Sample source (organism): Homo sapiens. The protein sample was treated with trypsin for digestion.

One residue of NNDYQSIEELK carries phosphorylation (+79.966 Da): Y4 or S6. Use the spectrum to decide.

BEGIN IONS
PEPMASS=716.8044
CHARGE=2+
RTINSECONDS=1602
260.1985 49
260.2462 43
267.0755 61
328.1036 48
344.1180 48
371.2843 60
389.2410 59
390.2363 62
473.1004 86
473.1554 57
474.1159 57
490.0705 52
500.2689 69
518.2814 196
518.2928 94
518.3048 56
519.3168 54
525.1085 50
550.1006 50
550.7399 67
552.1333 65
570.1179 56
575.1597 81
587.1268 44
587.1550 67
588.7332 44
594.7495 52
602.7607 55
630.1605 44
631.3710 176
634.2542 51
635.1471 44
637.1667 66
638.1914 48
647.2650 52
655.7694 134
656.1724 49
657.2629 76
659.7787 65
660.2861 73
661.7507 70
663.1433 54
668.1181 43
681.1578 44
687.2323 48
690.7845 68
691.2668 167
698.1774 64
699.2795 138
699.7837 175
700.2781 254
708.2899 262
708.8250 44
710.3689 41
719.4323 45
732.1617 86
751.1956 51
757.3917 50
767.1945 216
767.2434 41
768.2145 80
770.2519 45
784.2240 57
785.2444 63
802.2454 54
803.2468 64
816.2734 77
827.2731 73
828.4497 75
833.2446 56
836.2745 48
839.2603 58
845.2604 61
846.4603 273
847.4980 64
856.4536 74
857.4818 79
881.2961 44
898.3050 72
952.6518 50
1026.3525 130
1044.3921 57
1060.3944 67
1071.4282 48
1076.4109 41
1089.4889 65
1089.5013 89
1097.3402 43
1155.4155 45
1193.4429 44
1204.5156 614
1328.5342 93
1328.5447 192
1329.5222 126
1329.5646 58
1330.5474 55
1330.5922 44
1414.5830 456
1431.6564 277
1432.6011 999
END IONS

The evidence from b_4 at 587.1550 and y_7 at 846.4603 fits Y4 and not S6. The modification lies on Y4, hence NNDY(ph)QSIEELK.

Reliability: high
Assigned peaks: parent at 1432.60; y_9 at 1204.52; y_7 at 846.46; parent-NH3++ at 708.29; y_4 at 518.28; y_5 at 631.37; b_8-H2O at 1026.35; y_7-H2O at 828.45; y_10++ isotope at 660.29; b_7-NH3 at 898.31; y_4-H2O at 500.27; b_4 at 587.16; y_10++ at 659.78; y_8 at 1089.49; b_5-NH3 at 698.18; y_3 at 389.24; b_6-H2O at 784.22; b_4-NH3 at 570.12; y_9++ at 602.76; b_6 at 802.25; y_2 at 260.20; b_3 at 344.12; b_9-H2O at 1155.42